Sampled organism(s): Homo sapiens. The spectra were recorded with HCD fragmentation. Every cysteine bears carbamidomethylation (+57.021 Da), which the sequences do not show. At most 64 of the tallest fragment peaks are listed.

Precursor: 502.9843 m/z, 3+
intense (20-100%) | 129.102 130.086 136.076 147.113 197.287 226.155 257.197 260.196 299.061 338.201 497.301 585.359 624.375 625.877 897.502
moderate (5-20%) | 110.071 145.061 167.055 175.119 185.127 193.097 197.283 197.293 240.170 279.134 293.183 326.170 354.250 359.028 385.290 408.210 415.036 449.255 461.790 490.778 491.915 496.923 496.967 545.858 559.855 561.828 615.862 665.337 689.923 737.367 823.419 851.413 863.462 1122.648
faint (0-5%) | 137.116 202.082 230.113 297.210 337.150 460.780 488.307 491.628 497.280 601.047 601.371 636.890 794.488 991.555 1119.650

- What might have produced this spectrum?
  KKKPKPTNPVEIK - 0.99

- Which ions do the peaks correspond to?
  b(2)(2+) (129.102); y(8) (897.502); y(2) (260.196); y(1) (147.113); y(11)(2+) (625.877); b(11)(2+) (624.375); y(5) (585.359); int(KP) (226.155); y(1)-NH3 (130.086); b(2) (257.197); b(8)(2+) (461.790); y(10) (1122.648); y(12)(2+) (689.923); y(8)(2+) (449.255); y(10)(2+) (561.828); b(10)(2+) (559.855); b(11)-NH3(2+) (615.862); y(5)(2+) (293.183); b(2)-NH3 (240.170); int(PVE) (326.170); b(3) (385.290); b(6)(2+) (354.250); b(5)-NH3(2+) (297.210); y(4) (488.307)

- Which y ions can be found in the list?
  y1, y2, y4, y5, y8, y10, y11 and y12.